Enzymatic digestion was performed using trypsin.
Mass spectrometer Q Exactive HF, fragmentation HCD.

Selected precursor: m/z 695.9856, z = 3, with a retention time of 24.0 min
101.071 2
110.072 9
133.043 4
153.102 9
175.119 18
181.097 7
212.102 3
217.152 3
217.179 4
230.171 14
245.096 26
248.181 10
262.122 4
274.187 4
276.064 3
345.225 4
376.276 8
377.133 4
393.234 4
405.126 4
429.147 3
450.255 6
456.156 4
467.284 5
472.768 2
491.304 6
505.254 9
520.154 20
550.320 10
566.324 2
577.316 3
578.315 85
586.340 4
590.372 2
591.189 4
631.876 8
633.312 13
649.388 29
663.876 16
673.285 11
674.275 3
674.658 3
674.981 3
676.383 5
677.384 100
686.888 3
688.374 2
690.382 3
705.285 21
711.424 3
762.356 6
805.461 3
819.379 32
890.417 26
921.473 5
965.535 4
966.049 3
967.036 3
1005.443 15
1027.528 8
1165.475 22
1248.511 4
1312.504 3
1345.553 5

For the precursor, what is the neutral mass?
From (m/z − 1.00728) × 3 we get 2084.935 Da.

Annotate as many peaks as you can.
175.12 y1 | 274.19 y2 | 345.23 y3 | 505.25 y4 | 633.31 y5 | 762.36 y6 | 819.38 y7 | 890.42 y8 | 1005.44 y9 | 1165.48 y10 | 1312.50 y11 | 705.29 y12(2+) | 393.23 b1 | 450.26 b2 | 578.32 b3 | 677.38 b4 | 921.47 b6 | 1248.51 y11-64 | 673.29 y12-64(2+) | 550.32 a3 | 649.39 a4 | 245.10 int PM(+15.99) | 276.06 int C(+57.02)D | 405.13 int PM(+15.99)C(+57.02) | 520.15 int PM(+15.99)C(+57.02)D | 591.19 int PM(+15.99)C(+57.02)DA | 101.07 imm Q | 133.04 imm C(cam) | 230.17 whole tag

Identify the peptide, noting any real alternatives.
{"(+229.16)-YGQVPM(+15.99)C(+57.02)DAGEQC(+57.02)AVR": "99%"}

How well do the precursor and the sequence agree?
The calculated m/z is 695.9833, so the error is +3.3 ppm.

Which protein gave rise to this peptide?
Cocaine- and amphetamine-regulated transcript protein (Cartpt, P49192), residues 89 to 104.